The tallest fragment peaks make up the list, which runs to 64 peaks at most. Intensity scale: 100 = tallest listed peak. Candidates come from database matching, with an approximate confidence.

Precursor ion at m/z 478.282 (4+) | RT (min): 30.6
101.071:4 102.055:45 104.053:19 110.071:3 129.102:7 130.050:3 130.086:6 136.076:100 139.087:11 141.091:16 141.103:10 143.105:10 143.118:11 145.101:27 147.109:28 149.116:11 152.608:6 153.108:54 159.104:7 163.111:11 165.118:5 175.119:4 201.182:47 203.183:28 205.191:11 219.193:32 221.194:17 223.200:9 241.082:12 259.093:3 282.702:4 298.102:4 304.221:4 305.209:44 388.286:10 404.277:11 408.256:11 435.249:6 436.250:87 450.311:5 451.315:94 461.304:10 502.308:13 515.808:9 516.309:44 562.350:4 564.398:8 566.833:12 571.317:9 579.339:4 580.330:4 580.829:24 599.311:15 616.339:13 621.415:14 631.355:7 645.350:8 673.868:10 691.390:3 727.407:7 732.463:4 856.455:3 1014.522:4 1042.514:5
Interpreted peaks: 451.315 -> y1 +K(+304.21) | 564.398 -> y2 +L | 282.702 -> y2^2 | 621.415 -> y3 +G | 436.250 -> b1 +(+304.21)-M | 599.311 -> b2 +Y | 516.309 -> b3^2 +K(+304.21) | 580.829 -> b4^2 +E | 645.350 -> b5^2 +E | 673.868 -> b6^2 +G | 408.256 -> a1 | 571.317 -> a2 | 562.350 -> int(K(+304.21)E) | 691.390 -> int(K(+304.21)EE) | 102.055 -> Imm-E | 104.053 -> Imm-M | 136.076 -> Imm-Y | 305.209 -> whole tag
First choice: (+304.21)-MYK(+304.21)EEGLK(+304.21)
Chance of being right: 0.99
Molecular formula: C65[13C]21H144N19[15N]3O23S
Protein match: Solute carrier family 25 member 3 (SLC25A3, A0A452G9E1)
Location: 207-214
Protein's organism: Capra hircus

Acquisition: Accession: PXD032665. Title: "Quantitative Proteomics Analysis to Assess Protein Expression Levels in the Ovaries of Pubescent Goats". Sample origin: Capra hircus. Recorded for this sample: strain: Anhui white goat; material: ovary; itraq mix: prepubertal and pubertal ovaries. The digesting enzyme was trypsin. The instrument in this experiment was Q Exactive HF.